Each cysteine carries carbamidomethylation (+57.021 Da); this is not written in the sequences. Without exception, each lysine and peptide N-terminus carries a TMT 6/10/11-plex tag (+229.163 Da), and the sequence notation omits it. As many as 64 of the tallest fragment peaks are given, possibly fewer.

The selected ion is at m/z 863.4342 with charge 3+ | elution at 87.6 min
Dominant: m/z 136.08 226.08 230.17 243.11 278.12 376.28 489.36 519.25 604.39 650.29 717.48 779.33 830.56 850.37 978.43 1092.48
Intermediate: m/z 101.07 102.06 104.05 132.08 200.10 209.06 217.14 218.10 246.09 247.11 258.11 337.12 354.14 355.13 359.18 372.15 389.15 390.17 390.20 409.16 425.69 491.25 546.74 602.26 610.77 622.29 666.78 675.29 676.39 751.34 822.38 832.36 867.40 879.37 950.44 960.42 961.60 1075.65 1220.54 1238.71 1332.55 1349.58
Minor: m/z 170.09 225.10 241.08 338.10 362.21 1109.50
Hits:
1. CEMEAQNQEYNMLLDIK as its M+1 isotope, 99%
Modified residues: only the fixed ones
Chemical formula: C104[13C]8H181N25[15N]2O36S3
Calculated mass: 2586.2534 Da
Explained intensity: 84%
Precursor neutral mass: 2587.281 Da (M+1 peak)
Order not fixed by the main ion series: none
Ion assignments: 376.28 is y1 | 489.36 is y2 | 604.39 is y3 | 717.48 is y4 | 830.56 is y5 | 961.60 is y6 | 1075.65 is y7 | 1238.71 is y8 | 390.20 is b1 | 519.25 is b2 | 650.29 is b3 | 779.33 is b4 | 850.37 is b5 | 978.43 is b6 | 1092.48 is b7 | 1220.54 is b8 | 1349.58 is b9 | 832.36 is b5-H2O | 960.42 is b6-H2O | 1332.55 is b9-NH3 | 362.21 is a1 | 491.25 is a2 | 622.29 is a3 | 751.34 is a4 | 822.38 is a5 | 950.44 is a6 | 200.10 is AQ internal | 218.10 is NM-CO internal | 243.11 is QN internal | 246.09 is NM internal | 258.11 is QE internal | 278.12 is YN internal | 354.14 is NQE-H2O internal | 359.18 is NML internal | 372.15 is NQE internal | 409.16 is YNM internal | 101.07 is immonium Q | 102.06 is immonium E | 104.05 is immonium M | 136.08 is immonium Y | 230.17 is whole tag

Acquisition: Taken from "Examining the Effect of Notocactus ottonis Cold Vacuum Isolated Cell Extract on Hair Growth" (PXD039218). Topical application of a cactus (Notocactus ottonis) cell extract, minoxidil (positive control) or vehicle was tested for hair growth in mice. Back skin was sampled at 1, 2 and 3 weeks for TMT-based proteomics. Experimental condition: organism: Mus musculus; material: skin; treatment: vehicle (propylene glycol, ethanol, water); time: 1 week; fraction: 4. The protease used was trypsin. Fragmentation by HCD; spectra measured on Q Exactive.